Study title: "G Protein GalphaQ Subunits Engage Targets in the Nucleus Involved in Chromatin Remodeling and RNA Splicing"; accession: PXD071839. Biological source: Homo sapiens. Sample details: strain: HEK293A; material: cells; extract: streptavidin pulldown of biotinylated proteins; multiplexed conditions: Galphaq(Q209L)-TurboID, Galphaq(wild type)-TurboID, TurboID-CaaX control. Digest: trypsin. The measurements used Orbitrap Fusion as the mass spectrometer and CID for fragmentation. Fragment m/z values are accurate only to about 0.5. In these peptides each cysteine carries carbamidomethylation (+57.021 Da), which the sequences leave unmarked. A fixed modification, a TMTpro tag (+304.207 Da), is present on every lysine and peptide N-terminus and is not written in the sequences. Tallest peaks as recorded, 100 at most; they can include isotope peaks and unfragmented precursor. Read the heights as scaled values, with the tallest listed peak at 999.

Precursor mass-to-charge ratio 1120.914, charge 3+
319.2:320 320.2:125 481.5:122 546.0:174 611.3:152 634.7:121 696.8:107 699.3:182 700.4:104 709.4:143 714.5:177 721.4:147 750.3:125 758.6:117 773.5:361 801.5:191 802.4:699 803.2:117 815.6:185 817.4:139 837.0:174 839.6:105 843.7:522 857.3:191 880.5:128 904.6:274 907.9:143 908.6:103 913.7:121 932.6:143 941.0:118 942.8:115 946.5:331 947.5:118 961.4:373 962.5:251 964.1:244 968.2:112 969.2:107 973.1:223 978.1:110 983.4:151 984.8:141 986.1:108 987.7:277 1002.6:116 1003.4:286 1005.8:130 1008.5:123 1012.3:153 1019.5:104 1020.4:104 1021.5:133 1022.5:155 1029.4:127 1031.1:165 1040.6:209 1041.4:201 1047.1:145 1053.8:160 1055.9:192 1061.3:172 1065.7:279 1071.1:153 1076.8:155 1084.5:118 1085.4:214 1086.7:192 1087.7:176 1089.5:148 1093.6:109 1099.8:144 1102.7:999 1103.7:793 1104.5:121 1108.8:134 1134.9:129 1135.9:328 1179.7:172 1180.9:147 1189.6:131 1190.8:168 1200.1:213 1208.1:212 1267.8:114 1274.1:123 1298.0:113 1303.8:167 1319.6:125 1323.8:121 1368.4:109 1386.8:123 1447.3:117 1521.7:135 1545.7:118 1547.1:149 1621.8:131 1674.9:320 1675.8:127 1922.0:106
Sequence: GDINIEGPSMNIEGPDLN(+0.98)VEGPEGGLK (confidence 35%); or GDINIEGPSMN(+0.98)IEGPDLNVEGPEGGLK (confidence 10%)
Same sequence; the site is what is uncertain.
Measured neutral mass: 3359.720 Da
Ion assignments, assuming the first: 843.7 -> y14++ | 961.4 -> y7 | 773.5 -> b12++ | 946.5 -> b6 | 1135.9 -> b19++ | 1674.9 -> b13 | 904.6 -> y6 | 962.5 -> y7 iso1 | 1208.1 -> y21++ | 1086.7 -> b18++ | 815.6 -> y13++ | 546.0 -> y8++ | 1179.7 -> y20++ | 709.4 -> y11++ | 1189.6 -> y9 | 1675.8 -> b13 iso1 | 481.5 -> y7++ | 947.5 -> b6 iso1 | 1545.7 -> b12 | 908.6 -> y15++